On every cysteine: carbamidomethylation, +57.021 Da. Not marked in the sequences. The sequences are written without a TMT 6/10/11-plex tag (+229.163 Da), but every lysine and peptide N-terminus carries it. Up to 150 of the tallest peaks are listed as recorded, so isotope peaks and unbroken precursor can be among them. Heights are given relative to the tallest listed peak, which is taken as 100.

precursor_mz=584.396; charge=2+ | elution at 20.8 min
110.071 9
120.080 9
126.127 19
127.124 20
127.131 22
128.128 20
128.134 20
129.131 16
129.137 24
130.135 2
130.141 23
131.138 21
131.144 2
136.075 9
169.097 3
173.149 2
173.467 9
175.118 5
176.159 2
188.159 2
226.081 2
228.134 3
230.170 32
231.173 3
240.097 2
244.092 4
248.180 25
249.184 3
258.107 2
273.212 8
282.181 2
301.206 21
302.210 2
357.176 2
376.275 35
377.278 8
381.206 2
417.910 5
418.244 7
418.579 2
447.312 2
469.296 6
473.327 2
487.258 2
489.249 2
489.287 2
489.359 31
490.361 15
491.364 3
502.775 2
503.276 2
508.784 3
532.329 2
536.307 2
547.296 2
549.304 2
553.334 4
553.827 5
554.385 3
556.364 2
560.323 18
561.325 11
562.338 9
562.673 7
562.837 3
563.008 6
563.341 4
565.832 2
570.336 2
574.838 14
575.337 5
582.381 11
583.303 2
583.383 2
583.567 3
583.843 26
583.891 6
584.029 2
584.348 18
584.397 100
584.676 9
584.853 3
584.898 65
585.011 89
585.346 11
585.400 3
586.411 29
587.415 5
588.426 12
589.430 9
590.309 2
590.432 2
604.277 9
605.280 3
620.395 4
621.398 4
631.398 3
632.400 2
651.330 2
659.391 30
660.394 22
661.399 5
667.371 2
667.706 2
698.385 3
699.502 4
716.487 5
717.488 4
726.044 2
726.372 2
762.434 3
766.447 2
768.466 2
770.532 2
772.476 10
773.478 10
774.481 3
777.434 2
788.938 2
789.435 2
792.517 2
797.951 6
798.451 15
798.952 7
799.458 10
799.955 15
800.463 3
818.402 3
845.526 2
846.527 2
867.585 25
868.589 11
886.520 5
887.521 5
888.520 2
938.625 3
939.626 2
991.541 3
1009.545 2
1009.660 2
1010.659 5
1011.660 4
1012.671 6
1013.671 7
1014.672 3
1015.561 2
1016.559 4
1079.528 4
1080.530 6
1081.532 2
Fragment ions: 126.127 reporter, 127.124 reporter, 127.131 reporter, 128.128 reporter, 128.134 reporter, 129.131 reporter, 129.137 reporter, 130.135 reporter, 130.141 reporter, 131.138 reporter, 131.144 reporter, 230.170 whole tag, 231.173 whole tag M+1, 273.212 a1, 282.181 internal PAL, 301.206 b1, 302.210 b1 M+1, 376.275 y1, 377.278 y1 M+1, 469.296 b3, 489.359 y2, 490.361 y2 M+1, 491.364 y2 M+2, 554.385 a4, 582.381 b4, 583.383 b4 M+1, 584.397 precursor^2+, 584.898 precursor^2+ M+1, 585.400 precursor^2+ M+2, 586.411 y3, 587.415 y3 M+1, 699.502 y4, 770.532 y5, 792.517 b6, 867.585 y6, 868.589 y6 M+1
Likeliest peptide: APALPIK
Conf.: near certain, 99%
Next best: -
Modified residues: only the fixed ones | Elemental formula: C50[13C]8H100N10[15N]2O12 | Bonds covered: 6 of 6 | Residues whose order the peaks leave open: none

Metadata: Taxon: Thermochaetoides thermophila. Proteolysis was carried out with trypsin. Fragmentation: HCD; instrument: Q Exactive Plus.